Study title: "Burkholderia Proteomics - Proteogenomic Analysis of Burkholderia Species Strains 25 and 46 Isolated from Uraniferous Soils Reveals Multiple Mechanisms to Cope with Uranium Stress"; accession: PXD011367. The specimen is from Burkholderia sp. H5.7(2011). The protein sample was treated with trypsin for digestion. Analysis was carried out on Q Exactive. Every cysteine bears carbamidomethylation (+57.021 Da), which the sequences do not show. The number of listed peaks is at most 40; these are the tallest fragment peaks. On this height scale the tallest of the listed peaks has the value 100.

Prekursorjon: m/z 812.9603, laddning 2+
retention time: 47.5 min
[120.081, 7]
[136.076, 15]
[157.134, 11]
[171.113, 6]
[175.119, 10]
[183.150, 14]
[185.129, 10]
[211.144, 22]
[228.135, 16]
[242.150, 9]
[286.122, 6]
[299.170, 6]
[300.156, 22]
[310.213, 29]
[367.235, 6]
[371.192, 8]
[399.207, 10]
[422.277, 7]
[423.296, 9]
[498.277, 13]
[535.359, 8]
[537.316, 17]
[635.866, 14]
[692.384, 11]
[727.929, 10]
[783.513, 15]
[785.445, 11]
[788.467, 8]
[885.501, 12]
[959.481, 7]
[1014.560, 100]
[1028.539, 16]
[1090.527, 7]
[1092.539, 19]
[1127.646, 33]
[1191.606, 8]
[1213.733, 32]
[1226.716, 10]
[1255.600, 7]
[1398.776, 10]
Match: GMPLVLPEGASSVVLR
Probability: 0.90
Alternatives: none in contention
Backbone bonds with an ion: 6 of 15
Assigned peaks:
175.119 → y1
788.467 → y8
1014.560 → y10
1127.646 → y11
1226.716 → y12
286.122 → b3
399.207 → b4
498.277 → b5
310.213 → PLV internal
423.296 → PLVL internal